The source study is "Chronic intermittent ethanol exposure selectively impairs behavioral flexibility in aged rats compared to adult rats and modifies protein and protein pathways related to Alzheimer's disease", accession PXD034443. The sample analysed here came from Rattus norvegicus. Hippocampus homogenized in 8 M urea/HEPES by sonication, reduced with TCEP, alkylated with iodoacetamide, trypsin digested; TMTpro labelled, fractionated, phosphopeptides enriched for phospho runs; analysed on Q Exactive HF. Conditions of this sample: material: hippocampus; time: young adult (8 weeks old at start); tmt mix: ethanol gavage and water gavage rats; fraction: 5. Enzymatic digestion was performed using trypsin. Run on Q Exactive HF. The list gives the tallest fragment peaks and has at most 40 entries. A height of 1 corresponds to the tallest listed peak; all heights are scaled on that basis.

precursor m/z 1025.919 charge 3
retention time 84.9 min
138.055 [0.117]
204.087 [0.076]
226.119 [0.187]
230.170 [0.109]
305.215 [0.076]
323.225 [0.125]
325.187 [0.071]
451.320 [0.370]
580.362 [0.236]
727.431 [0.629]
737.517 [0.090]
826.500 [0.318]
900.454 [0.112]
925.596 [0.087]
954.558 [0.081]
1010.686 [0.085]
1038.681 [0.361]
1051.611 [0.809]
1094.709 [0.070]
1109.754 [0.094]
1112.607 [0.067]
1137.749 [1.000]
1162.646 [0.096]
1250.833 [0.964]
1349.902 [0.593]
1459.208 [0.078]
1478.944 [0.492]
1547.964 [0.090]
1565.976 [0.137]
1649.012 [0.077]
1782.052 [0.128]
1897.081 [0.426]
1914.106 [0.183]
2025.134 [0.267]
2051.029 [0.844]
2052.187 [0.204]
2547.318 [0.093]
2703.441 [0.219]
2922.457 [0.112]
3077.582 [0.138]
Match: [TMTpro]-K[TMTpro]TSLVIVESTDDQPQVFEK[TMTpro]
Confidence in the match: 0.99
Elemental formula: C119[13C]21H230N26[15N]6O43
Monoisotopic mass: 3074.7321 Da
Matched intensity: 75%
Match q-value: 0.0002
Peaks accounted for: y1 451.32; y2 580.36; y3 727.43; y4 826.50; y5 954.56; y6 1051.61; b1 737.52; b3 925.60; b4 1038.68; b5 1137.75; b6 1250.83; b7 1349.90; b8 1478.94; b9 1565.98; b11 1782.05; b12 1897.08; b13 2025.13; y7-NH3 1162.65; b9-H2O 1547.96; b10-H2O 1649.01; a4 1010.69; a5 1109.75; QP internal 226.12; PQV internal 325.19; intact tag 305.22